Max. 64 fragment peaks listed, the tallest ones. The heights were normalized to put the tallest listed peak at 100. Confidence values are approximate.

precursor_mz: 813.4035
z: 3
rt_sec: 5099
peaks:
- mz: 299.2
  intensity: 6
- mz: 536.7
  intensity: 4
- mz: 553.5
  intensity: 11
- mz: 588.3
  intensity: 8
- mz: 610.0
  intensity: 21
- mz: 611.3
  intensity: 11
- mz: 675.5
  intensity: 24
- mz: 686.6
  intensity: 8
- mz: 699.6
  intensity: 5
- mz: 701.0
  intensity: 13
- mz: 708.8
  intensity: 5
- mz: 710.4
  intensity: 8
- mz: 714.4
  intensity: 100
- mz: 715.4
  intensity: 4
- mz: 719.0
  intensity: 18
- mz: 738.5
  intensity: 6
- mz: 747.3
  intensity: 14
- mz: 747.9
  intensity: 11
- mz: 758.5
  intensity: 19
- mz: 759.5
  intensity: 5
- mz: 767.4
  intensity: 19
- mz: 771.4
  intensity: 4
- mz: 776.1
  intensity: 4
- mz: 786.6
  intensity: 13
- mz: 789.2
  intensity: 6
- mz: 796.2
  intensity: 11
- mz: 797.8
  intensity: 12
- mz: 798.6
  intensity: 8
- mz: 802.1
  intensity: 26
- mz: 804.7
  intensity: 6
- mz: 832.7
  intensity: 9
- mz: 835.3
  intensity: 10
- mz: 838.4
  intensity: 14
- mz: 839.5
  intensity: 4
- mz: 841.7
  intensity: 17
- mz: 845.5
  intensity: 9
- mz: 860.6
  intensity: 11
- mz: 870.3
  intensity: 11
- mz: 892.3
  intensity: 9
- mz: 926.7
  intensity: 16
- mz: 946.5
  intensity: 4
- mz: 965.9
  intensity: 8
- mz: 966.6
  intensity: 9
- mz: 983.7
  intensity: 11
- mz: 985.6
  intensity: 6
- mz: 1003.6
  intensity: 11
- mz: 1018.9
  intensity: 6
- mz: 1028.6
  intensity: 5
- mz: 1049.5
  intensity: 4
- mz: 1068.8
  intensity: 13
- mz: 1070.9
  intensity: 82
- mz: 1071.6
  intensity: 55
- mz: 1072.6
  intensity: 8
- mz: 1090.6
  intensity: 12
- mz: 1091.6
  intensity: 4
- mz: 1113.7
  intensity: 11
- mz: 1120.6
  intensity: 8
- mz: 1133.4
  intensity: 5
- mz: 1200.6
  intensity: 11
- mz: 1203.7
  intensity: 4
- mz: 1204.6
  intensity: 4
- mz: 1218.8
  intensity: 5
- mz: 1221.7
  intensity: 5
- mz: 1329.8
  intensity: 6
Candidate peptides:
1. QAVPLM[+15.9949]NPEAPFVGTGMEHVAAR (0.90)
Monoisotopic mass: 2437.1882 Da
Share of listed intensity explained: 34%
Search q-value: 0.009
Source protein: DNA-directed RNA polymerase subunit beta (rpoB, A6QEJ4)
Protein positions: 645-667
Protein's organism: Staphylococcus aureus
Residues the ladder does not order: Q1-A2, P4-L5, E9-A10, P11-V13, G14-T15, G16-E18, H19-R23
Peak labels:
553.5 → y_5
686.6 → y_13²⁺
714.4 → y_20³⁺
747.3 → y_21³⁺
776.1 → b_15-H2O²⁺
786.6 → y_15²⁺
835.3 → y_16²⁺
870.3 → y_8
892.3 → y_17²⁺
965.9 → y_18²⁺
1028.6 → y_10
1049.5 → b_10-H2O
1070.9 → y_20²⁺

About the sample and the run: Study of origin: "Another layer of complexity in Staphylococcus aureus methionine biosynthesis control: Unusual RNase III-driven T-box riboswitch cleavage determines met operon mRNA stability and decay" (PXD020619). The sample originates from Staphylococcus aureus subsp. aureus str. Newman. Recorded for this sample: strain: Newman; material: cells; medium: chemically defined medium without methionine; treatment: methionine addition after methionine deprivation; dose: 10 mM methionine; time: 60 min after methionine addition; method: Orbitrap Elite, label-free. The peptides come from proteins digested with trypsin. The peptide ions were fragmented by CID. Low-resolution MS/MS; allow 0.5 m/z on fragment masses.